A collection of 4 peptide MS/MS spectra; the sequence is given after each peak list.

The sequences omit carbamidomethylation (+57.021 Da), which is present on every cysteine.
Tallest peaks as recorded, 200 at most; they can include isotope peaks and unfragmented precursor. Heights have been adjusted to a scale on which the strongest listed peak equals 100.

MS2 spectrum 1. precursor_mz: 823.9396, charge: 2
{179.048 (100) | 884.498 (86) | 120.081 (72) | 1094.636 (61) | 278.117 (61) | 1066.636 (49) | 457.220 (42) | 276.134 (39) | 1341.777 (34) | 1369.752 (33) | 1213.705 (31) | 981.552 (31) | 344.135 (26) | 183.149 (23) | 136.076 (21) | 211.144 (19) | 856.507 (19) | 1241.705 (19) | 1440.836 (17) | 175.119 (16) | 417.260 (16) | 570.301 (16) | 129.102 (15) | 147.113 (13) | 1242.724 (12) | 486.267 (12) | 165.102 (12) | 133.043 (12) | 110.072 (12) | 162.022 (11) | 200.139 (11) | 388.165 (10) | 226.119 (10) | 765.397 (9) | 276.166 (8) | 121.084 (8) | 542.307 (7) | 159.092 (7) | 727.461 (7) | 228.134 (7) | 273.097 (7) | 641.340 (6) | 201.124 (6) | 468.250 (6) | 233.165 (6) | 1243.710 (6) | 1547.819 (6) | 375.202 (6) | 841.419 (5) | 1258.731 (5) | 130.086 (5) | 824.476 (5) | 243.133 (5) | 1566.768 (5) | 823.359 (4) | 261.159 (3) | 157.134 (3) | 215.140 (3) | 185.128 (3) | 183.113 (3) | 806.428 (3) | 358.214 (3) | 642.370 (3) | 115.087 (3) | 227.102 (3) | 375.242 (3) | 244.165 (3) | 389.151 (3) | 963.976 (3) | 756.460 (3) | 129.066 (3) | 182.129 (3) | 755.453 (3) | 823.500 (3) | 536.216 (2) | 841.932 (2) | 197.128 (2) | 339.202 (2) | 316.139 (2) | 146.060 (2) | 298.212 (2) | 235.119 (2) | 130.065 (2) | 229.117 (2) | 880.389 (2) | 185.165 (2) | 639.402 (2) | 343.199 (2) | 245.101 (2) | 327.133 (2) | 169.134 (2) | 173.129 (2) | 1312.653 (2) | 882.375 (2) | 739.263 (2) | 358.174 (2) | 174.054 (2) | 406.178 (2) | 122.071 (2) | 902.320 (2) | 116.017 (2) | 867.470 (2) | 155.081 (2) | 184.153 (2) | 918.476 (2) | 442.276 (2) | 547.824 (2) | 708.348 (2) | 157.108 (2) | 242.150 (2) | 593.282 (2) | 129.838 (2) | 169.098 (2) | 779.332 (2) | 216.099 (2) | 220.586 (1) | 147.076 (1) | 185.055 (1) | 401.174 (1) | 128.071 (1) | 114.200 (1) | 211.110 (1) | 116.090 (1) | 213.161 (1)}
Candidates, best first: {"FLRPQLEPIFQVC": 0.99}
Modified residues: only the fixed ones; Precursor mass error: -0.2 ppm; Explained intensity: 63%
Annotation: 179.048 is y1 | 278.117 is y2 | 406.178 is y3 | 261.159 is b2 | 417.260 is b3 | 642.370 is b5 | 755.453 is b6 | 884.498 is b7 | 981.552 is b8 | 1094.636 is b9 | 547.824 is b9++ | 1241.705 is b10 | 1369.752 is b11 | 388.165 is y3-H2O | 389.151 is y3-NH3 | 536.216 is y4-NH3 | 867.470 is b7-NH3 | 233.165 is a2 | 727.461 is a6 | 856.507 is a7 | 1066.636 is a9 | 1213.705 is a10 | 183.149 is PI-CO internal | 200.139 is QV-CO internal | 211.144 is PI internal | 215.140 is LE-CO internal | 226.119 is PQ internal | 227.102 is EP internal | 228.134 is QV internal | 242.150 is QL internal | 243.133 is LE internal | 276.134 is FQ internal | 339.202 is PQL internal | 358.214 is PIF internal | 375.202 is FQV internal | 486.267 is PIFQ internal | 120.081 is imm F | 133.043 is imm C(cam) | 121.084 is imm F 13C | 184.153 is PI-CO internal 13C

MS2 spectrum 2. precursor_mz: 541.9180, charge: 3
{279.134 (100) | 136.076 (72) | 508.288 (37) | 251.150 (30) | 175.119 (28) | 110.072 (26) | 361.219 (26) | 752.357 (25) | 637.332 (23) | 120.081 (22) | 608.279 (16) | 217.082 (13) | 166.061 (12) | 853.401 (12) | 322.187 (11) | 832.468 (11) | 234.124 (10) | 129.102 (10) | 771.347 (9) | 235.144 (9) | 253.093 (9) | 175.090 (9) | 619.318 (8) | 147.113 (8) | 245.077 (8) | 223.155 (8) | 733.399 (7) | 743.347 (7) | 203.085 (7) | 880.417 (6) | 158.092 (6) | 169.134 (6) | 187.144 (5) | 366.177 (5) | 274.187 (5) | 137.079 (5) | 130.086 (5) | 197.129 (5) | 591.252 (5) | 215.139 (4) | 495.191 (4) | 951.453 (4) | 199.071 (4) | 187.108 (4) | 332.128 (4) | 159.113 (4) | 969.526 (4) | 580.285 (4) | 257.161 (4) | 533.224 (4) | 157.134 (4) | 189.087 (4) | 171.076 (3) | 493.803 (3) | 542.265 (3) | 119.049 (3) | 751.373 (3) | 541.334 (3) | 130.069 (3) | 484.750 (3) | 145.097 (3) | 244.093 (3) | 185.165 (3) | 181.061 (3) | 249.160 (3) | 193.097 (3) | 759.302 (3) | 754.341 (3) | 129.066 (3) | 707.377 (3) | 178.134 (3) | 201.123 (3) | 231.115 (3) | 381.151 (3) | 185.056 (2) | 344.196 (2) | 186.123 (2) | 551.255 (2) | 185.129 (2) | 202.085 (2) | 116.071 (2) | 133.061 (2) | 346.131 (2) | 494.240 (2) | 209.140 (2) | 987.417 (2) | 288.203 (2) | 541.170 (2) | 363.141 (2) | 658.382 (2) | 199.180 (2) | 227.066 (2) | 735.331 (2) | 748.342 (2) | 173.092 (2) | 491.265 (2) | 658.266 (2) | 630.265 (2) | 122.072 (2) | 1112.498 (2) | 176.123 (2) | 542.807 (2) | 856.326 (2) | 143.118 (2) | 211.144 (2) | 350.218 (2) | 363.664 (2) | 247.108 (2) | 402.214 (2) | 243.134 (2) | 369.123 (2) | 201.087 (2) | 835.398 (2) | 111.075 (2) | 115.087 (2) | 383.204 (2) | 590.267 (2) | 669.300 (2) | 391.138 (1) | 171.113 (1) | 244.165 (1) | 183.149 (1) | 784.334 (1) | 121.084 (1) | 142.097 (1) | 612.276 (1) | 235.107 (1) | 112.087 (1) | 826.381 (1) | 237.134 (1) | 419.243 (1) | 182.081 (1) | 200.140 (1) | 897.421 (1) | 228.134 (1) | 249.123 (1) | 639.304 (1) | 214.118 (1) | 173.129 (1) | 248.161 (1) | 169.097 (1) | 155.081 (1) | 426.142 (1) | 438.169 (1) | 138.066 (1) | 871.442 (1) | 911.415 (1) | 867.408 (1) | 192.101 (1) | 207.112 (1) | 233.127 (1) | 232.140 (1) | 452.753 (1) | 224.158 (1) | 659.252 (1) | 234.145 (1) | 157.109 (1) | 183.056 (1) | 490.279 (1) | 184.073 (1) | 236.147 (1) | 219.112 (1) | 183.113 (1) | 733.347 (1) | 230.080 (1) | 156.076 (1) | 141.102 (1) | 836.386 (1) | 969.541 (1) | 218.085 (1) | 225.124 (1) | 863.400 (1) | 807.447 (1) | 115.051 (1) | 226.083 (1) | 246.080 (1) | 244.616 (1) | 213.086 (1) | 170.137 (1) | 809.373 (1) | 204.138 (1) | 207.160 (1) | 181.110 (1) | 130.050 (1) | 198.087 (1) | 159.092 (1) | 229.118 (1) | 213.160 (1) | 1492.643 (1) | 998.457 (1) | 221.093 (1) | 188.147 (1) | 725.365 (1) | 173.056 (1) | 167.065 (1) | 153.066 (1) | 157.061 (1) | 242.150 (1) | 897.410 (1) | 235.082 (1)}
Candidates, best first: {"IHN(+0.98)QGGYTDEFSVR": 0.99}
Modified residues: deamidation on N3; Precursor mass error: -0.2 ppm; Explained intensity: 52%
Annotation: 175.119 is y1 | 274.187 is y2 | 361.219 is y3 | 508.288 is y4 | 637.332 is y5 | 752.357 is y6 | 853.401 is y7 | 251.150 is b2 | 366.177 is b3 | 494.240 is b4 | 551.255 is b5 | 608.279 is b6 | 771.347 is b7 | 987.417 is b9 | 157.109 is y1-H2O | 158.092 is y1-NH3 | 257.161 is y2-NH3 | 344.196 is y3-NH3 | 490.279 is y4-H2O | 491.265 is y4-NH3 | 619.318 is y5-H2O | 735.331 is y6-NH3 | 835.398 is y7-H2O | 836.386 is y7-NH3 | 998.457 is y8-H2O | 1112.498 is y10-H2O | 1492.643 is y13-H2O | 590.267 is b6-H2O | 591.252 is b6-NH3 | 223.155 is a2 | 580.285 is a6 | 743.347 is a7 | 115.051 is GG internal | 159.113 is SV-CO internal | 169.097 is SV-H2O internal | 187.108 is SV internal | 189.087 is TD-CO internal | 193.097 is GY-CO internal | 199.071 is TD-H2O internal | 207.112 is FS-CO internal | 217.082 is TD internal | 221.093 is GY internal | 227.066 is DE-H2O internal | 235.107 is FS internal | 244.093 is N(+0.98)Q internal | 245.077 is DE internal | 253.093 is HN(+0.98) internal | 381.151 is HN(+0.98)Q internal | 110.072 is imm H | 112.087 is imm R-NH3 | 120.081 is imm F | 136.076 is imm Y | 111.075 is imm H 13C | 121.084 is imm F 13C | 137.079 is imm Y 13C | 176.123 is y1 13C | 218.085 is TD internal 13C | 224.158 is a2 13C | 246.080 is DE internal 13C

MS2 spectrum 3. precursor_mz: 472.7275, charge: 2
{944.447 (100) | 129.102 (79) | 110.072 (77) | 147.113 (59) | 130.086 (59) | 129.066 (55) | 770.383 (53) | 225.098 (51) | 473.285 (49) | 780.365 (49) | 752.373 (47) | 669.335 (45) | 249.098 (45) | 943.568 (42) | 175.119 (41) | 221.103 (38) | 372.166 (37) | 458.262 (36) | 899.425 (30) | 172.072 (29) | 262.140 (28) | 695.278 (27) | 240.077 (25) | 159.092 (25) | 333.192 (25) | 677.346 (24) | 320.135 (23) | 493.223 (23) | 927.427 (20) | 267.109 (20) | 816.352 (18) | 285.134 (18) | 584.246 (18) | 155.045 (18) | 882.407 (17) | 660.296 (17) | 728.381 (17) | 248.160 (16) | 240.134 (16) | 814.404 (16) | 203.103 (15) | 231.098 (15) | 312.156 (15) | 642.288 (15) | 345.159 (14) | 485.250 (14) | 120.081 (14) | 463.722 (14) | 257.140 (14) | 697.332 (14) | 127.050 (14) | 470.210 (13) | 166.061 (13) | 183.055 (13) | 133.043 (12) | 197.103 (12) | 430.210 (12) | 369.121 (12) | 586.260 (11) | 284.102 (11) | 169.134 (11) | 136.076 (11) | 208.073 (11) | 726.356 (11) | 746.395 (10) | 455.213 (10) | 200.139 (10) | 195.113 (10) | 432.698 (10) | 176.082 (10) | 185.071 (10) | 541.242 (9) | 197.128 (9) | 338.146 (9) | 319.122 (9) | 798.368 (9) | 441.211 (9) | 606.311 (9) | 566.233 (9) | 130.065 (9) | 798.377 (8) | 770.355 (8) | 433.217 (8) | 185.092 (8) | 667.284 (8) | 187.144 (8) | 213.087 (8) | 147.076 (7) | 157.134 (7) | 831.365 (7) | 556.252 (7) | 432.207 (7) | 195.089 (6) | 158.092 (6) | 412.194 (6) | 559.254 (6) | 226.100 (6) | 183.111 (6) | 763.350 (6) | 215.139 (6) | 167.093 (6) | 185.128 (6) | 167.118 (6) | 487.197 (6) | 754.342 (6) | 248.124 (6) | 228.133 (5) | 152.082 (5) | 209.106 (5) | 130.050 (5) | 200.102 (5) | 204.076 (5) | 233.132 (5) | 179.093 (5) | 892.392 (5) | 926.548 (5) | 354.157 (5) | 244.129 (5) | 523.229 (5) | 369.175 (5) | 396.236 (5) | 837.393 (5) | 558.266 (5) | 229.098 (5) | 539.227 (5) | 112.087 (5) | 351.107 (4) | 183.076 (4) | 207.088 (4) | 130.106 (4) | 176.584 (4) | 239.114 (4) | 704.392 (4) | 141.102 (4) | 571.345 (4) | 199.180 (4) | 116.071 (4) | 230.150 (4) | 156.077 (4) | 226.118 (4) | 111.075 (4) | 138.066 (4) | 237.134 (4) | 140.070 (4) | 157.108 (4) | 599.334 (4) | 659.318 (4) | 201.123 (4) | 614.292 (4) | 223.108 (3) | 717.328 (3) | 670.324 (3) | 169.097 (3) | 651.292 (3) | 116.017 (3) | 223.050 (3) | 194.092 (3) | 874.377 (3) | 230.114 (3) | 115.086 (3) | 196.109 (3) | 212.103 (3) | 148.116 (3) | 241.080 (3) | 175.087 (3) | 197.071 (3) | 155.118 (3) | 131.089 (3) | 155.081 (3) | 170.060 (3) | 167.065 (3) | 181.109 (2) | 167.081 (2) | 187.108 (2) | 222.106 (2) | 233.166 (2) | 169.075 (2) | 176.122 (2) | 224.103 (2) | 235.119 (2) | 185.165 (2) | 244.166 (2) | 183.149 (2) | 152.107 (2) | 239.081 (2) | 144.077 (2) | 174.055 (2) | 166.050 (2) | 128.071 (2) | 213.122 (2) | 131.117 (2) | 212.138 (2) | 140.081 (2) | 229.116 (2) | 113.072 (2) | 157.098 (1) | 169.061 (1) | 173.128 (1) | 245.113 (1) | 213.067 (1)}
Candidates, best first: {"EHALCWK with an M+1 precursor": 0.99}
Modified residues: only the fixed ones; Explained intensity: 23%
Annotation: 147.113 is y1 | 333.192 is y2 | 493.223 is y3 | 606.311 is y4 | 677.346 is y5 | 814.404 is y6 | 267.109 is b2 | 338.146 is b3 | 226.118 is b4++ | 129.102 is y1-H2O | 130.086 is y1-NH3 | 249.098 is b2-H2O | 320.135 is b3-H2O | 433.217 is b4-H2O | 239.114 is a2 | 345.159 is ALC internal | 110.072 is imm H | 133.043 is imm C(cam) | 159.092 is imm W | 111.075 is imm H 13C | 131.089 is y1-NH3 13C | 148.116 is y1 13C

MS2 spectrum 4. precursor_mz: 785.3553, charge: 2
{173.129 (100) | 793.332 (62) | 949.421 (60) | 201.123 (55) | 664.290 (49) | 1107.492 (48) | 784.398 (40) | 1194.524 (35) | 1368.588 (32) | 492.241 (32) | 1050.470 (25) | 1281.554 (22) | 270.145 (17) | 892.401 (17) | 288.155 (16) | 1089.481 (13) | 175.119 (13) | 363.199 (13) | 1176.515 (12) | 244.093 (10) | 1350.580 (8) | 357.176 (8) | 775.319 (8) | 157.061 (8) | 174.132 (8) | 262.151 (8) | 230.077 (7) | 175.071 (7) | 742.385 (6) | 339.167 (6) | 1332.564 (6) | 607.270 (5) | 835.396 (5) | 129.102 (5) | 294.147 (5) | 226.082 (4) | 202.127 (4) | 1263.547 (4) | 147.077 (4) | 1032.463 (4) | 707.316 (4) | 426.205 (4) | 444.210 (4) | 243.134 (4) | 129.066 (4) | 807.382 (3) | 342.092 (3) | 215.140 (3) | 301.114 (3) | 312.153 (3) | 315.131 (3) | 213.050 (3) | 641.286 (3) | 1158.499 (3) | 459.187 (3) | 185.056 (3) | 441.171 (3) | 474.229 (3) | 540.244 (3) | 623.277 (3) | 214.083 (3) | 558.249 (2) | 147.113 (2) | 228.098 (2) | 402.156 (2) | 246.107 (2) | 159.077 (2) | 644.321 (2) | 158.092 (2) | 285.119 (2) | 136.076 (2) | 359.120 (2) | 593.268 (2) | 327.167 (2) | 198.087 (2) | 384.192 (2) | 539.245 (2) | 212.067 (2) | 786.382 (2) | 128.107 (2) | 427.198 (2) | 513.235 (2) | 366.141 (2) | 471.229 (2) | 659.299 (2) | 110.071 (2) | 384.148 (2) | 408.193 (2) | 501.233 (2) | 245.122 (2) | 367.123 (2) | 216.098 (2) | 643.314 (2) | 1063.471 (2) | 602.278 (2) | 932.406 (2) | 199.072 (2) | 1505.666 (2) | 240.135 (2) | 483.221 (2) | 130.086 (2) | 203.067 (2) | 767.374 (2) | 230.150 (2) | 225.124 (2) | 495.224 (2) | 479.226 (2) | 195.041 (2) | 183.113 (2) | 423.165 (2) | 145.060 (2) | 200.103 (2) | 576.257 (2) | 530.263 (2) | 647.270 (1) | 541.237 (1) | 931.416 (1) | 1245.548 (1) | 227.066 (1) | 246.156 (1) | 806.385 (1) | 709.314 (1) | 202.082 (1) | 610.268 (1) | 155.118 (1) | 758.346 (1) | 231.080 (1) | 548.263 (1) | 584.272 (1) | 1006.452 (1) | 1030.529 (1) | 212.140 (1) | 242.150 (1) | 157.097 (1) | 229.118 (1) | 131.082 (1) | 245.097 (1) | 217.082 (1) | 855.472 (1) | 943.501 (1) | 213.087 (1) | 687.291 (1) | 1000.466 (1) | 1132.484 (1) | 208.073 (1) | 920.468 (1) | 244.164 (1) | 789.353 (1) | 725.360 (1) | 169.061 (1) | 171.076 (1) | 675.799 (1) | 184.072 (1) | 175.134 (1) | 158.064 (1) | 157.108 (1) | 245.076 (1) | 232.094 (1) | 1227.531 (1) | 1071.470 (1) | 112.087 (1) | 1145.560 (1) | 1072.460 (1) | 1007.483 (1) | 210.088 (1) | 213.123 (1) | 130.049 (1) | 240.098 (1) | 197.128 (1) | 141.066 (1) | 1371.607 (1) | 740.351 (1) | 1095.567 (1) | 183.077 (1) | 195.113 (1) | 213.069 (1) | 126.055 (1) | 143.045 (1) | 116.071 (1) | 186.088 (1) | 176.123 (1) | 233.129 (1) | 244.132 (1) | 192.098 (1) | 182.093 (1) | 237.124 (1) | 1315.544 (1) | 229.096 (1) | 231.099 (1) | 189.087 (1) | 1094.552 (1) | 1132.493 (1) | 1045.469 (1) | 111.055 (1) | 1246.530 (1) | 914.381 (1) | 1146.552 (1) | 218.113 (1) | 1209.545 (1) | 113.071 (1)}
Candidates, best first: {"SLSSSGTGVEGDETSR with an M+1 precursor": 0.99}
Modified residues: none; Explained intensity: 74%
Annotation: 175.119 is y1 | 262.151 is y2 | 363.199 is y3 | 492.241 is y4 | 607.270 is y5 | 664.290 is y6 | 793.332 is y7 | 892.401 is y8 | 949.421 is y9 | 1050.470 is y10 | 1107.492 is y11 | 1194.524 is y12 | 1281.554 is y13 | 641.286 is y13++ | 1368.588 is y14 | 201.123 is b2 | 288.155 is b3 | 157.108 is y1-H2O | 158.092 is y1-NH3 | 245.122 is y2-NH3 | 474.229 is y4-H2O | 775.319 is y7-H2O | 931.416 is y9-H2O | 1032.463 is y10-H2O | 1089.481 is y11-H2O | 1176.515 is y12-H2O | 1263.547 is y13-H2O | 1350.580 is y14-H2O | 183.113 is b2-H2O | 270.145 is b3-H2O | 357.176 is b4-H2O | 444.210 is b5-H2O | 501.233 is b6-H2O | 602.278 is b7-H2O | 659.299 is b8-H2O | 173.129 is a2 | 129.102 is GV-CO internal | 131.082 is GT-CO internal | 141.066 is GT-H2O internal | 145.060 is SG internal | 147.077 is SS-CO internal | 157.061 is SS-H2O internal | 157.097 is GV internal | 159.077 is GT internal | 171.076 is TS-H2O internal | 175.071 is SS internal | 189.087 is TS internal | 198.087 is GTG-H2O internal | 213.087 is ET-H2O internal | 214.083 is SSG-H2O internal | 216.098 is GTG internal | 217.082 is DE-CO internal | 227.066 is DE-H2O internal | 228.098 is SGT-H2O internal | 229.118 is VE internal | 231.099 is ET internal | 232.094 is SSG internal | 245.076 is DE internal | 246.107 is SGT internal | 112.087 is imm R-NH3 | 158.064 is SS-H2O internal 13C | 174.132 is a2 13C | 175.134 is a2 13C2 | 176.123 is y1 13C | 202.127 is b2 13C

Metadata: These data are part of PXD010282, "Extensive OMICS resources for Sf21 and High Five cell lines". The study covers Spodoptera frugiperda and Trichoplusia ni. The proteins had been digested by trypsin. Note that fragments of known charge are reported as if singly charged.